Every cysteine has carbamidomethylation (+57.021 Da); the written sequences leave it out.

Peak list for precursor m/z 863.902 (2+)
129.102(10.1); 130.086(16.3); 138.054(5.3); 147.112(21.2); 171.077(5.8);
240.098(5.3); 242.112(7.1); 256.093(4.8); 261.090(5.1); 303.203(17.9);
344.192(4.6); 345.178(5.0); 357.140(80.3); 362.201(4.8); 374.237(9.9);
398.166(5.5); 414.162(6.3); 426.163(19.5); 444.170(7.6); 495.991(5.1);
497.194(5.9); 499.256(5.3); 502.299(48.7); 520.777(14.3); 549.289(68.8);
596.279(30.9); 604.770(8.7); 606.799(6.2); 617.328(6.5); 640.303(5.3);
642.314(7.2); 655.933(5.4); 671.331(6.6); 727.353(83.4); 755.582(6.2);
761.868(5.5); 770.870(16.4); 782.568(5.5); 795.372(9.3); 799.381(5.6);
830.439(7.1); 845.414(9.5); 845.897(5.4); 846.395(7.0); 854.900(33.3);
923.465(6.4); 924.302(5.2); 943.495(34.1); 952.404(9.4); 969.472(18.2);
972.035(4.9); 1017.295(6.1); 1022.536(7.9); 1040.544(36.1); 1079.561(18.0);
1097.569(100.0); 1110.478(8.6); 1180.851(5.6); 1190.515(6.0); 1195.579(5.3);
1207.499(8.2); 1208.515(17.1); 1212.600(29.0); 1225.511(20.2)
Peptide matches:
1. EGSP[+15.9949]GADGPP[+15.9949]GRDGAAGVK (moderate)
Measured neutral mass: 1725.789 Da
Marked peaks:
129.102(10.1) [y1-H2O]; 130.086(16.3) [y1-NH3]; 138.054(5.3) [n/a]; 147.112(21.2) [y1]; 171.077(5.8) [internal-P[+15.9949]G];
240.098(5.3) [n/a]; 242.112(7.1) [internal-P[+15.9949]GA]; 256.093(4.8) [b3-H2O]; 261.090(5.1) [n/a]; 303.203(17.9) [y3];
344.192(4.6) [n/a]; 345.178(5.0) [n/a]; 357.140(80.3) [internal-P[+15.9949]GAD]; 362.201(4.8) [n/a]; 374.237(9.9) [y4];
398.166(5.5) [n/a]; 414.162(6.3) [internal-P[+15.9949]GADG]; 426.163(19.5) [b5-H2O]; 444.170(7.6) [b5]; 495.991(5.1) [n/a];
497.194(5.9) [b6-H2O]; 499.256(5.3) [n/a]; 502.299(48.7) [y6]; 520.777(14.3) [y11^2+]; 549.289(68.8) [y12^2+];
596.279(30.9) [internal-PP[+15.9949]GRDG]; 604.770(8.7) [n/a]; 606.799(6.2) [y13^2+]; 617.328(6.5) [y7]; 640.303(5.3) [n/a];
642.314(7.2) [y14^2+]; 655.933(5.4) [n/a]; 671.331(6.6) [n/a]; 727.353(83.4) [y16^2+]; 755.582(6.2) [n/a];
761.868(5.5) [y17-H2O^2+]; 770.870(16.4) [y17^2+]; 782.568(5.5) [n/a]; 795.372(9.3) [n/a]; 799.381(5.6) [y18^2+];
830.439(7.1) [y9]; 845.414(9.5) [n/a]; 845.897(5.4) [n/a]; 846.395(7.0) [n/a]; 854.900(33.3) [precursor-H2O^2+];
923.465(6.4) [n/a]; 924.302(5.2) [n/a]; 943.495(34.1) [y10]; 952.404(9.4) [n/a]; 969.472(18.2) [n/a];
972.035(4.9) [n/a]; 1017.295(6.1) [n/a]; 1022.536(7.9) [y11-H2O]; 1040.544(36.1) [y11]; 1079.561(18.0) [y12-H2O];
1097.569(100.0) [y12]; 1110.478(8.6) [b12]; 1180.851(5.6) [n/a]; 1190.515(6.0) [n/a]; 1195.579(5.3) [y13-NH3];
1207.499(8.2) [b13-H2O]; 1208.515(17.1) [n/a]; 1212.600(29.0) [y13]; 1225.511(20.2) [b13]

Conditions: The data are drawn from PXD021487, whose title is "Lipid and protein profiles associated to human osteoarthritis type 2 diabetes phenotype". Organism: Homo sapiens. Recorded for this sample: material: cartilage tissue; clinical group: osteoarthritis; extract: tryptic peptide digest. Peptides were generated by digestion with trypsin. MS/MS on Q Exactive, fragmentation by HCD.